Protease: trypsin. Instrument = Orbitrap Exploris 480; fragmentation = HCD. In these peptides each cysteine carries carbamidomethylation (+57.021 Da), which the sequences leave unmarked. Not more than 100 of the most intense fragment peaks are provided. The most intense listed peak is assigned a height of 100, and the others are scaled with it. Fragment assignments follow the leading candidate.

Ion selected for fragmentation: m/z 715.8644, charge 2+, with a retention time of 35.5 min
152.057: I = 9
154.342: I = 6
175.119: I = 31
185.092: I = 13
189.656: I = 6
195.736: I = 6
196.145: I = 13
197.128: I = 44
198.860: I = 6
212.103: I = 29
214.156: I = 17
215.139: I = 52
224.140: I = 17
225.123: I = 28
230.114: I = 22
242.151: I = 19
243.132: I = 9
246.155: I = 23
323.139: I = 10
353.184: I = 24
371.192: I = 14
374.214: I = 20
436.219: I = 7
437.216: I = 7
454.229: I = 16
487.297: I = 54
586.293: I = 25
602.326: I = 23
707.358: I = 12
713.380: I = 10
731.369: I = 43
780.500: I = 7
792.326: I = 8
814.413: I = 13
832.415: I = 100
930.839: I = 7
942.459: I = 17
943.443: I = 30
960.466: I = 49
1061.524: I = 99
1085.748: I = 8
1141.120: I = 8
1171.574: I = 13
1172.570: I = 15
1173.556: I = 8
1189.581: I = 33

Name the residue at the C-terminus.
Arginine, R.

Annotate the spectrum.
832.415 is y7, 1061.524 is y9, 487.297 is y4, 960.466 is y8, 731.369 is y6, 1189.581 is y10, 175.119 is y1, 943.443 is y8-NH3, 212.103 is int. QT-H2O, 225.123 is b2-NH3, 586.293 is y10-H2O++, 353.184 is b3-NH3, 246.155 is y2, 602.326 is y5, 230.114 is int. QT, 374.214 is y3, 242.151 is b2, 942.459 is y8-H2O, 224.140 is b2-H2O, 214.156 is a2, 454.229 is b4-NH3, 1172.570 is y10-H2O iso1, 1171.574 is y10-H2O, 814.413 is y7-H2O, 707.358 is parent-NH3++

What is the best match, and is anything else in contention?
QLQTQTEDLQAR [99%]

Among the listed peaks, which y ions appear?
y1, y2, y3, y4, y5, y6, y7, y8, y9 and y10.

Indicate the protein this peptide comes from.
Serine--tRNA ligase (serS, Q1LQJ5), residues 39 to 50.